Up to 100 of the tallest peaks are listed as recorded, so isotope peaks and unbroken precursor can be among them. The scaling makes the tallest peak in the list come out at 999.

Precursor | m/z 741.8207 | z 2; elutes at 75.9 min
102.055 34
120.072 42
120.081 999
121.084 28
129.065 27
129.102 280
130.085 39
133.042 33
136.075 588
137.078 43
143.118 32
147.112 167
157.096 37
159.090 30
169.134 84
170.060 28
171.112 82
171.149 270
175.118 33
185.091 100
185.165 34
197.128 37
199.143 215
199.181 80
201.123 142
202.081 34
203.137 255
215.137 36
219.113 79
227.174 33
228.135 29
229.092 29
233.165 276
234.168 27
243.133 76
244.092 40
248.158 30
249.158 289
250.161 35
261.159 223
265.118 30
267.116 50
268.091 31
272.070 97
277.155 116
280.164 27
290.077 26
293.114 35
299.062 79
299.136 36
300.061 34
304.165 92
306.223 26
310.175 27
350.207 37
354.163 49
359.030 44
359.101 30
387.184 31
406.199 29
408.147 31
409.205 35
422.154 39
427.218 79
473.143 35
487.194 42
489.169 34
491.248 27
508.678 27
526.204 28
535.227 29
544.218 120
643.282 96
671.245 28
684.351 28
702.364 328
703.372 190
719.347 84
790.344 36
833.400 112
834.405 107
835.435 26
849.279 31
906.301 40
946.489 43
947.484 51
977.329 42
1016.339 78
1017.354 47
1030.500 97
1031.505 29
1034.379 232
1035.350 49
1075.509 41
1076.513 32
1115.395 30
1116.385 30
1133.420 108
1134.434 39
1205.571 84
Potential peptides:
  EC[+57.0215]SNPTC[+57.0215]GAGVFLA | 0.99
PTMs: carbamidomethylation on C2 and carbamidomethylation on C7; Chemical formula: C61H95N17O22S2; Precursor mass error: -0.7 ppm; Matched intensity: 29%; Termini: one end was not made by the enzyme; Residues the ladder does not order: E1-C2, S3-C7, L13-A14
Ions assigned: 102.06 [a1]; 120.08 [immonium F]; 121.08 [immonium F 13C]; 133.04 [immonium C(cam)]; 203.14 [y2]; 272.07 [b2-H2O]; 290.08 [b2]; 304.17 [internal GVF]; 350.21 [y3]; 359.10 [b3-H2O]; 473.14 [b4-H2O]; 487.19 [internal PTC[+57.0215]GA]; 544.22 [internal PTC[+57.0215]GAG]; 671.25 [b6-H2O]; 849.28 [b7]; 906.30 [b8]; 977.33 [b9]; 1016.34 [b10-H2O]; 1034.38 [b10]; 1115.40 [b11-H2O]; 1116.39 [b11-NH3]; 1133.42 [b11]

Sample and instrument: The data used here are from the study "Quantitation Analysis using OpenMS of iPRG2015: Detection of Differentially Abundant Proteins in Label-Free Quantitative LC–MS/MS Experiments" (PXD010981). The origin of the sample is Saccharomyces cerevisiae. Benchmark study testing how statistical analysis affects the detection of differentially abundant proteins in label-free LC-MS/MS. Four samples with a constant yeast tryptic digest background were spiked with six proteins at different known amounts, and each sample was analysed in three acquisitions. This project holds the OpenMS analysis exported to mzTab. Recorded for this sample: strain: S288c (ATCC 204508); material: tryptic digest of whole cells with spiked-in protein digests; spike-in mixture: sample 1. Proteins were proteolysed with trypsin. How were the spectra acquired? On Q Exactive, using HCD.